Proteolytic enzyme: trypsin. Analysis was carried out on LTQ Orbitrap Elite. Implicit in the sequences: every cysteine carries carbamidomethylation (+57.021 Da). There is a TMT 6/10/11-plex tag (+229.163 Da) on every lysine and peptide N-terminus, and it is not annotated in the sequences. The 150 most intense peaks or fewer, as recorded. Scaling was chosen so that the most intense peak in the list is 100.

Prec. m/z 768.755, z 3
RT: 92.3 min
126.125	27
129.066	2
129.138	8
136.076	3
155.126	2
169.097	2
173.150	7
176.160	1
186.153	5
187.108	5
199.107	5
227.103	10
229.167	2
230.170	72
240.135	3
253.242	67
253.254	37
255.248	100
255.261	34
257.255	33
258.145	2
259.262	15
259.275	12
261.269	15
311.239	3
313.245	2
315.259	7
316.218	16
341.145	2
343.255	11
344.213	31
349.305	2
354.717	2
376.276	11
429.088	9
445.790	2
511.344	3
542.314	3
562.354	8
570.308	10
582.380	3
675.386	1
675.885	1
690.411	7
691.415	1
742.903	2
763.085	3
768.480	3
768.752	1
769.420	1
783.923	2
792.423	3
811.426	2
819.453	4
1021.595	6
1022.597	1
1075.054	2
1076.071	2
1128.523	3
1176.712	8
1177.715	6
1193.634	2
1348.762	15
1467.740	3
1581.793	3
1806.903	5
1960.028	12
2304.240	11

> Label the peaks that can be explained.
376.276	y1
562.354	y2
690.411	y3
819.453	y4
1176.712	y5
1348.762	y7
811.426	y10^2+
344.213	b1
570.308	b3
1128.523	b9
316.218	a1
542.314	a3
763.085	precursor-17^3+
768.752	precursor^3+
2304.240	precursor
230.170	cleaved tag
126.125	reporter
129.138	reporter
691.415	y3 isotope
1177.715	y5 isotope

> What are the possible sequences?
NPEIGTDGDKEQWK
Probability correct: 99%
Runners-up: nothing close

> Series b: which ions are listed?
b1, b3 and b9.

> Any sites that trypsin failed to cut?
n = 1; after K10.